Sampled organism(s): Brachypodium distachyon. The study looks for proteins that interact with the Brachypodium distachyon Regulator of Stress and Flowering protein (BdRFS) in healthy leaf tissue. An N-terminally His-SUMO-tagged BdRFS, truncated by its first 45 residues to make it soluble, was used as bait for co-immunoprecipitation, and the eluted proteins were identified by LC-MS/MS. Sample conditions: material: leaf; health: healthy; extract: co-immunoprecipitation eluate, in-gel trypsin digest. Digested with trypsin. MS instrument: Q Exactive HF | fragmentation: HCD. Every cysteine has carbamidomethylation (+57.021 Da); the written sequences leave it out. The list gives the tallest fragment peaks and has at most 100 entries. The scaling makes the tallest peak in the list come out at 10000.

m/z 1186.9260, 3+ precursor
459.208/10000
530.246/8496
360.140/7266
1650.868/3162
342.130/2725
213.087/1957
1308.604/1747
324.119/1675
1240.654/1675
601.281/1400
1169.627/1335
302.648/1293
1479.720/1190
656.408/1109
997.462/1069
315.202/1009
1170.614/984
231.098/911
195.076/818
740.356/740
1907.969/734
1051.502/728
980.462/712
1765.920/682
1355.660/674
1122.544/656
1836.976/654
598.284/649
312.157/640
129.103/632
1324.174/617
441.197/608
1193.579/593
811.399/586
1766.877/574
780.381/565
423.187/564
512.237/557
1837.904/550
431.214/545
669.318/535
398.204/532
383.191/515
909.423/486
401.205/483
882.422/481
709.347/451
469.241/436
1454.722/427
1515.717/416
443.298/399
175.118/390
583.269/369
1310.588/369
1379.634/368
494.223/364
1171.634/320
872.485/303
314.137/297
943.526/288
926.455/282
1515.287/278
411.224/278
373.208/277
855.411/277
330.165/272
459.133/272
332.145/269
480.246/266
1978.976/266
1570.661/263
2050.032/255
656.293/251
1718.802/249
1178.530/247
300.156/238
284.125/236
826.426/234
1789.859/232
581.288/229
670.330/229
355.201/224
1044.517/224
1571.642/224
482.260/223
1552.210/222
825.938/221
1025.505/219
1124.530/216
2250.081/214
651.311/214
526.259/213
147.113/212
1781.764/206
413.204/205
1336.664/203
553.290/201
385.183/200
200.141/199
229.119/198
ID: (ac)-STEVAAPDVPATQAEAAAADPVVDAPEATDAAAKPAK
Match probability: 0.99
Not ruled out: -
Elemental formula: C152H244N40O58; Calculated monoisotopic mass: 3557.7373 Da; Precursor mass error: +5.3 ppm; Intensity explained: 68%; Bonds covered: 19 of 36; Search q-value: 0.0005; Species: Brachypodium distachyon
Identified fragments:
- 129.103: y1-H2O
- 147.113: y1
- 200.141: y2-H2O
- 213.087: b2-H2O
- 229.119: int. EV
- 231.098: b2
- 284.125: int. APD
- 300.156: int. EVA
- 312.157: int. PDV
- 315.202: y3
- 330.165: int. TEV
- 332.145: a3
- 342.130: b3-H2O
- 360.140: b3
- 383.191: int. APDV
- 398.204: int. PATQ
- 401.205: int. TEVA
- 411.224: int. DPVV
- 431.214: a4
- 441.197: b4-H2O
- 443.298: y4
- 459.208: b4
- 469.241: int. PATQA
- 480.246: int. PDVPA
- 482.260: int. PVVDA
- 512.237: b5-H2O
- 530.246: b5
- 581.288: int. PDVPAT
- 583.269: b6-H2O
- 598.284: int. PATQAE
- 601.281: b6
- 656.408: y7
- 825.938: y17++
- 872.485: y9
- 943.526: y10
- 1169.627: y12
- 1240.654: y13
- 1324.174: y28++
- 1355.660: y14
- 1479.720: y31++
- 1650.868: y17
- 1765.920: y18
- 1907.969: y20
- 2050.032: y22